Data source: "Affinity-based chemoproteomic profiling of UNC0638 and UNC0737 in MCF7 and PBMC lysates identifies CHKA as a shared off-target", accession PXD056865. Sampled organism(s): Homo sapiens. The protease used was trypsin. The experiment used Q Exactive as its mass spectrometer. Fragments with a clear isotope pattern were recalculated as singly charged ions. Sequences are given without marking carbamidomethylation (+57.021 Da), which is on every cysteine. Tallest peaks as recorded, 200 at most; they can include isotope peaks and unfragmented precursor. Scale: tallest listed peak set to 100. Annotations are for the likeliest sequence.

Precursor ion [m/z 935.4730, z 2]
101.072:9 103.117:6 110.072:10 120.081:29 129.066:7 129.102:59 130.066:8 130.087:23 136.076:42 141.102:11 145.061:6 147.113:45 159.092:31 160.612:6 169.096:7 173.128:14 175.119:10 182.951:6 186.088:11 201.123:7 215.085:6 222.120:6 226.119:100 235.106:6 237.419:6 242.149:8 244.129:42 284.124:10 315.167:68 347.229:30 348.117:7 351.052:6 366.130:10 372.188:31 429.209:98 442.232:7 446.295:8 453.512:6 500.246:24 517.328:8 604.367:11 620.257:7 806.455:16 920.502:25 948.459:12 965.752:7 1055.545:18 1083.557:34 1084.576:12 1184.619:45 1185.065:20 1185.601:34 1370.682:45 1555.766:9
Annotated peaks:
y1 147.113
y3 347.229
y4 446.295
y5 517.328
y6 604.367
y8 806.455
y9 920.502
y10 1083.557
y11 1184.619
y12 1370.682
y15 1555.766
b1 145.061
b2 244.129
b3 315.167
b4 372.188
b5 429.209
b6 500.246
y1-H2O 129.102
y1-NH3 130.087
b2-H2O 226.119
internal AG-CO 101.072
internal AG 129.066
internal VT-CO 173.128
internal AGG 186.088
internal VT 201.123
imm(Y) 136.076
imm(W) 159.092
Peptide candidates: {"[Carbamyl]-TVAGGAWTYNTTSAVTVK": "90%"}
Molecular formula: C82H128N22O28 | Calculated mass: 1868.9268 Da | Error: +2.5 ppm | Matched intensity: 75% | Cleavages seen: 15 of 17 | Source protein: Large ribosomal subunit protein eL43 (RPL37A, P61513) | Order not shown by the fragments: T16-V17